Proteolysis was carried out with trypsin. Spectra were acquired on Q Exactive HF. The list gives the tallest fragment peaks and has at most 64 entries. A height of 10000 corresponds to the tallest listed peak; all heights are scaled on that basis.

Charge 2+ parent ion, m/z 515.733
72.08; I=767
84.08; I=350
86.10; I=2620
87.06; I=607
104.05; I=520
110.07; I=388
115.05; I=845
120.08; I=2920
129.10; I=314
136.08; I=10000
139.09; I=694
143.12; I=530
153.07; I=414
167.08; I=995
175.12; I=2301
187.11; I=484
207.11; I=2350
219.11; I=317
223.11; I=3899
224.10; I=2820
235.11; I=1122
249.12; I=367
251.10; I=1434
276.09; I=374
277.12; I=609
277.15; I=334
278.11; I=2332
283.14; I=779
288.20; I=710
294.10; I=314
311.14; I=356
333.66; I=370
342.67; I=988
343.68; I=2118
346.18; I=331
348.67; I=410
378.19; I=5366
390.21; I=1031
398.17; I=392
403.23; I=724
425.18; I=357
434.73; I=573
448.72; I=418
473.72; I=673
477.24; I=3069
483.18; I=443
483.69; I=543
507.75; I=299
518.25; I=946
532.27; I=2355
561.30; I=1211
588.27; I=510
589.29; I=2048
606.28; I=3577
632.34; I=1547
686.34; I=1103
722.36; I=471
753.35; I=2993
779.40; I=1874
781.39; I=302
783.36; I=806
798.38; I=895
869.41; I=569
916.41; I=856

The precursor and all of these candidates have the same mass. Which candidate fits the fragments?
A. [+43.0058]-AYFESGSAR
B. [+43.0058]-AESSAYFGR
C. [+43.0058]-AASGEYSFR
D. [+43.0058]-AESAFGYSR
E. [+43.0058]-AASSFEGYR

A, which is [+43.0058]-AYFESGSAR. Counting the matched b and y ions gives 9 for A, 3 for B, 3 for C, 3 for D and 3 for E.

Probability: 0.85
Peak labels: 87.06 -> a1, 115.05 -> b1, 120.08 -> F immonium, 136.08 -> Y immonium, 175.12 -> y1, 278.11 -> b2, 390.21 -> y4, 425.18 -> b3, 477.24 -> y5, 588.27 -> y6-H2O, 606.28 -> y6, 753.35 -> y7, 916.41 -> y8